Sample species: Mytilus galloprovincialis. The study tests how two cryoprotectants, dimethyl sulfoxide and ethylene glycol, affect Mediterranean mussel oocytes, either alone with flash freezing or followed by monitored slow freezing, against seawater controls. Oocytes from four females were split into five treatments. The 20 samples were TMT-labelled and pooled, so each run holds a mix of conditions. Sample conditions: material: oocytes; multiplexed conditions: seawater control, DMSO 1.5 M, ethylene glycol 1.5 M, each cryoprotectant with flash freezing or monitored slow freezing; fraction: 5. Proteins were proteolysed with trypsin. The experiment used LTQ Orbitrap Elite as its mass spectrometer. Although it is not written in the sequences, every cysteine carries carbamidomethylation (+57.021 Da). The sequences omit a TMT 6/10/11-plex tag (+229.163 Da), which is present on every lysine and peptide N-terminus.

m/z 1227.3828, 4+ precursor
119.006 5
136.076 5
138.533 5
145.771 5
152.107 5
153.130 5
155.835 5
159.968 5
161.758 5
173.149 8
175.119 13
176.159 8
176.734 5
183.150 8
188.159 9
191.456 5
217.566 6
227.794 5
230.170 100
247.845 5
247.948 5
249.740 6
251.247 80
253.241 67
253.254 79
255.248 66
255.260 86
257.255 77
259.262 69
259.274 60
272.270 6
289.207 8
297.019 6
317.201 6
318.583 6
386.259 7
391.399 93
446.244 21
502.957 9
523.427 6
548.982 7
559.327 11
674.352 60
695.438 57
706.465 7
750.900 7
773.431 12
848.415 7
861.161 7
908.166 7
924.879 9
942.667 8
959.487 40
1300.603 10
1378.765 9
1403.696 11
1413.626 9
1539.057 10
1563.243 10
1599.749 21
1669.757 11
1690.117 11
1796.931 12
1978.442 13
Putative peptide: SEIDLGDIKDEFQQLYEKPLEEAVESECGGDYKR
Match confidence: fairly confident, 90%
Alternatives: none
Precursor error: -0.4 ppm
Share of listed intensity explained: 26%
Bond coverage: 9 of 33
Protein: Annexin (MGAL_10B044679, A0A8B6DAC4)
Neutral mass: 4905.502 Da
Order not shown by the fragments: L5-D7, I8-E22, A23-E25, S26-D31, Y32-K33
Labelled peaks:
119.006 5 ?
136.076 5 imm Y
138.533 5 ?
145.771 5 ?
152.107 5 ?
153.130 5 ?
155.835 5 ?
159.968 5 ?
161.758 5 ?
173.149 8 ?
175.119 13 y1
176.159 8 ?
176.734 5 ?
183.150 8 ?
188.159 9 ?
191.456 5 ?
217.566 6 ?
227.794 5 ?
230.170 100 whole tag
247.845 5 ?
247.948 5 ?
249.740 6 ?
251.247 80 ?
253.241 67 ?
253.254 79 ?
255.248 66 ?
255.260 86 ?
257.255 77 ?
259.262 69 ?
259.274 60 ?
272.270 6 ?
289.207 8 a1
297.019 6 ?
317.201 6 b1
318.583 6 ?
386.259 7 ?
391.399 93 ?
446.244 21 b2
502.957 9 ?
523.427 6 ?
548.982 7 ?
559.327 11 b3
674.352 60 b4
695.438 57 y3
706.465 7 ?
750.900 7 ?
773.431 12 ?
848.415 7 ?
861.161 7 ?
908.166 7 ?
924.879 9 ?
942.667 8 ?
959.487 40 b7
1300.603 10 y9
1378.765 9 ?
1403.696 11 ?
1413.626 9 ?
1539.057 10 ?
1563.243 10 ?
1599.749 21 y12
1669.757 11 ?
1690.117 11 ?
1796.931 12 ?
1978.442 13 ?